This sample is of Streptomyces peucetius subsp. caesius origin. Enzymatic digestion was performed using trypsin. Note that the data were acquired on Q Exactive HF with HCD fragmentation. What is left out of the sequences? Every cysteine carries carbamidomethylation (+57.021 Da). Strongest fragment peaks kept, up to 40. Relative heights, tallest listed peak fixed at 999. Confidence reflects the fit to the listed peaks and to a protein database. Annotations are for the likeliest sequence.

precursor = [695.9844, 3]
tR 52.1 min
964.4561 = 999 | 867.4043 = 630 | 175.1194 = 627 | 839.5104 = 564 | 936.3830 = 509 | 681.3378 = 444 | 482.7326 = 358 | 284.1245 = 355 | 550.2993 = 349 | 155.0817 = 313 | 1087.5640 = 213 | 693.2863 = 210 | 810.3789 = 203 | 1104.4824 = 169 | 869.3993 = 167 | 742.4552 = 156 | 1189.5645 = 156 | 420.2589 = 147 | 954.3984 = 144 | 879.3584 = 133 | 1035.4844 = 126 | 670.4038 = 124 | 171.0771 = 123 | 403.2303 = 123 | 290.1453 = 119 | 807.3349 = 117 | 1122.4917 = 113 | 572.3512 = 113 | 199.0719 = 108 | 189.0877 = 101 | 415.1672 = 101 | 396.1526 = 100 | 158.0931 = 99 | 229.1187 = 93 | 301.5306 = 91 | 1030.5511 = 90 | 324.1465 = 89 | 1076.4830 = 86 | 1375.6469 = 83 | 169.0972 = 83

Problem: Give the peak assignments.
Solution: {"internal GP": 155.0817, "y1-17": 158.0931, "internal PA": 169.0972, "y1": 175.1194, "a2": 189.0877, "b2-18": 199.0719, "internal VE": 229.1187, "internal PGE": 284.1245, "y2": 290.1453, "internal HW": 324.1465, "internal EEH": 396.1526, "y3": 403.2303, "internal PGEM": 415.1672, "y8^2+": 482.7326, "y4": 550.2993, "y5": 681.3378, "b6-18": 693.2863, "y6": 810.3789, "y7": 867.4043, "b7-18": 879.3584, "b8-18": 936.3830, "b8": 954.3984, "y8": 964.4561, "y9": 1035.4844, "b10-18": 1104.4824, "b10": 1122.4917, "y11": 1189.5645, "y12": 1375.6469}

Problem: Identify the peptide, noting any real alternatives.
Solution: ESVEEHWGPAPGEMFLDR
Probability: 0.99

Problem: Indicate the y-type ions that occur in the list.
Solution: y1, y2, y3, y4, y5, y6, y7, y8, y9, y11 and y12.

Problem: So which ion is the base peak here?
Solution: The signal at m/z 964.4561 is annotated y8: the last 8 residues (PGEMFLDR), charge 1+.

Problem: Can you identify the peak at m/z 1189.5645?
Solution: What appears at m/z 1189.5645 is y11, namely the last 11 residues (GPAPGEMFLDR), charge 1+.

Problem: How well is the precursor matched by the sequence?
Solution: The theoretical value, m/z 695.9827, yields a relative error of +2.5 ppm.